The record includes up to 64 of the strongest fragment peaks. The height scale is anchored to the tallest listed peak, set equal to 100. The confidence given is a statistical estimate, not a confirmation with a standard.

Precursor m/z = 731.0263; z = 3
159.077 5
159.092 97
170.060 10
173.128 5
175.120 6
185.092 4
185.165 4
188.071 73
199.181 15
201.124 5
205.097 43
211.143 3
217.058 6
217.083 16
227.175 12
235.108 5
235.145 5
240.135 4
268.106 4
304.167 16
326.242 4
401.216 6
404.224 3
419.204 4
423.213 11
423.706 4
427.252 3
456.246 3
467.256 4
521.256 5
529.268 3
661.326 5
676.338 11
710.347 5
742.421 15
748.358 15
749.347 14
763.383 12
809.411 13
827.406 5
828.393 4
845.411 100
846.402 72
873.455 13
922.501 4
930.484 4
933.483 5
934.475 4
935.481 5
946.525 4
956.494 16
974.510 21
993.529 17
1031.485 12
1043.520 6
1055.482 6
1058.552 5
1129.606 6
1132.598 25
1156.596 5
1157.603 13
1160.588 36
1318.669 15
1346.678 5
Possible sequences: {"DFRPLLMTWWPSQETQR": "strong"}
PTMs: none
Elemental formula: C100H147N27O27S
Precursor mass error: -5.0 ppm
Explained intensity: 50%
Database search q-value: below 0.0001
Protein match: Glucosyltransferase-I (gtfB, P08987)
Position in protein: 265-281
Protein's organism: Streptococcus mutans
Observed mass: 2190.057 Da
Labelled peaks:
159.077 5 unknown
159.092 97 Imm-W
170.060 10 unknown
173.128 5 unknown
175.120 6 y1
185.092 4 int PS
185.165 4 unknown
188.071 73 unknown
199.181 15 int LL-28
201.124 5 unknown
205.097 43 unknown
211.143 3 int PL
217.058 6 unknown
217.083 16 unknown
227.175 12 int LL
235.108 5 a2
235.145 5 unknown
240.135 4 unknown
268.106 4 unknown
304.167 16 unknown
326.242 4 unknown
401.216 6 unknown
404.224 3 y3
419.204 4 b3
423.213 11 y7^2
423.706 4 unknown
427.252 3 unknown
456.246 3 unknown
467.256 4 unknown
521.256 5 unknown
529.268 3 unknown
661.326 5 y5
676.338 11 unknown
710.347 5 unknown
742.421 15 b6
748.358 15 y6
749.347 14 unknown
763.383 12 unknown
809.411 13 unknown
827.406 5 y7-18
828.393 4 y7-17
845.411 100 y7
846.402 72 unknown
873.455 13 b7
922.501 4 unknown
930.484 4 unknown
933.483 5 unknown
934.475 4 unknown
935.481 5 unknown
946.525 4 unknown
956.494 16 b8-18
974.510 21 b8
993.529 17 unknown
1031.485 12 y8
1043.520 6 unknown
1055.482 6 unknown
1058.552 5 unknown
1129.606 6 unknown
1132.598 25 a9
1156.596 5 unknown
1157.603 13 unknown
1160.588 36 b9
1318.669 15 a10
1346.678 5 b10

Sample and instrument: Species sampled: Streptococcus mutans serotype C. Conditions of this sample: material: cytoplasmic membrane; medium: Terleckyj defined medium; genotype: srtA deletion. Digestion: trypsin. MS instrument: Q Exactive HF.